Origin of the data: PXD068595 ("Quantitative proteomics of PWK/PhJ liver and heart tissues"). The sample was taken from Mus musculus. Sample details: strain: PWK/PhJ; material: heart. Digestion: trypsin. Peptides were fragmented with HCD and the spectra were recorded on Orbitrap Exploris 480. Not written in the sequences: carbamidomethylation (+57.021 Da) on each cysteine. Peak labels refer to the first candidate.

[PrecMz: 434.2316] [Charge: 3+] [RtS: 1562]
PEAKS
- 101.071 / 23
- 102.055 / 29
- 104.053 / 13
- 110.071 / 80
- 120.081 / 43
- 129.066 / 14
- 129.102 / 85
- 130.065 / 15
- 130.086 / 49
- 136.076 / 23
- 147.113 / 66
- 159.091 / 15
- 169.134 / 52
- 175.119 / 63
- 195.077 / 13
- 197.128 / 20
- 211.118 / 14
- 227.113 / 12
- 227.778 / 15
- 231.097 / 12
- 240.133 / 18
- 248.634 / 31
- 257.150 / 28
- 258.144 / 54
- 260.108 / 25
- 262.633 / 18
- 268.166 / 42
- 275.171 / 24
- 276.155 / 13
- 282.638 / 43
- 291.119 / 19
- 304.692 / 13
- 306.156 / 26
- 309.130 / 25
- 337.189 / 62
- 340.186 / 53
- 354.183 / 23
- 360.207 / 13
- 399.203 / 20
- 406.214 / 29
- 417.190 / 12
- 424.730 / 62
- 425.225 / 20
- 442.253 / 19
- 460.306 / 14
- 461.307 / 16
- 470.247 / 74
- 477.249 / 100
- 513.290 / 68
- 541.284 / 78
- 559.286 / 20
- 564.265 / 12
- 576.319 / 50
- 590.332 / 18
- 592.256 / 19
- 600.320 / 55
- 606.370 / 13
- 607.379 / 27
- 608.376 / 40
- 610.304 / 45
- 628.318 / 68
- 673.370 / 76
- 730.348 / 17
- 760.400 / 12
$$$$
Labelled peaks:
| m/z | ion |
|---|---|
| 147.113 | y1 |
| 275.171 | y2 |
| 406.214 | y3 |
| 477.249 | y4 |
| 576.319 | y5 |
| 673.370 | y6 |
| 337.189 | y6^2 |
| 760.400 | y7 |
| 470.247 | b5 |
| 541.284 | b6 |
| 628.318 | b7 |
| 129.102 | y1-H2O |
| 130.086 | y1-NH3 |
| 258.144 | y2-NH3 |
| 559.286 | y5-NH3 |
| 211.118 | b2-NH3 |
| 227.113 | b5-NH3^2 |
| 262.633 | b6-NH3^2 |
| 610.304 | b7-H2O |
| 354.183 | b8-H2O^2 |
| 442.253 | a5 |
| 513.290 | a6 |
| 600.320 | a7 |
| 129.066 | internal GA |
| 169.134 | internal PV-CO |
| 197.128 | internal PV |
| 260.108 | internal MQ |
| 268.166 | internal PVA |
| 399.203 | internal PVAM |
| 101.071 | Q immonium |
| 104.053 | M immonium |
Likeliest peptide: ARGQGASPVAMQK (99%)
Elemental formula: C53H93N19O17S; Error: +0.9 ppm; Matched intensity: 60%; Cleavages seen: 8 of 12; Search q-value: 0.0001; Source protein: Vinculin (Vcl, Q64727); Position in protein: 340-352; Protein's organism: Mus musculus